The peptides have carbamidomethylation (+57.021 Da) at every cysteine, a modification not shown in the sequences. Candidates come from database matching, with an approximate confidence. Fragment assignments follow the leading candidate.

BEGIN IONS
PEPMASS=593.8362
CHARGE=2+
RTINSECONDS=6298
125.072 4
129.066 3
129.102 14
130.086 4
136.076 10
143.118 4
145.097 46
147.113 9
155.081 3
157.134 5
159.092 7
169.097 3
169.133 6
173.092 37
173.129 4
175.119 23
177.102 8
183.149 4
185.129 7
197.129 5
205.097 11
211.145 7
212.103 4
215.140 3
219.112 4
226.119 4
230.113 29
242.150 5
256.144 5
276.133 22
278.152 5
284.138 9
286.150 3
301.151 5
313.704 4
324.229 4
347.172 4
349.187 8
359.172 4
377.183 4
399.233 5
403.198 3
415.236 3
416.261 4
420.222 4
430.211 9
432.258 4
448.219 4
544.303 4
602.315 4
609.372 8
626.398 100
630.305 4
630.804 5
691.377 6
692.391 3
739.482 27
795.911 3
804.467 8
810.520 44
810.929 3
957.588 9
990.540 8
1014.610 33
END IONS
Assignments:
- y1 +K, 147.113
- y2 +M, 278.152
- y6, 691.377
- y7 +L, 804.467
- y8 +W, 990.540
- y9(2+) +P, 544.303
- b2 +VP, 197.129
- y1-H2O, 129.102
- y1-NH3, 130.086
- a2, 169.133
- Imm-W, 159.092
Possible peptides:
1) VPWLTAQIMK (90%)
PTMs: none | Precursor mass error: -0.1 ppm | Explained intensity: 12% | Protein's organism: Cupriavidus metallidurans | Neutral mass: 1185.658 Da

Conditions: The sample was taken from Cupriavidus metallidurans CH34. Conditions of this sample: medium: Tris-buffered mineral salt medium with sodium gluconate. Proteolysis was carried out with trypsin. Instrument = Orbitrap Exploris 480; fragmentation = HCD.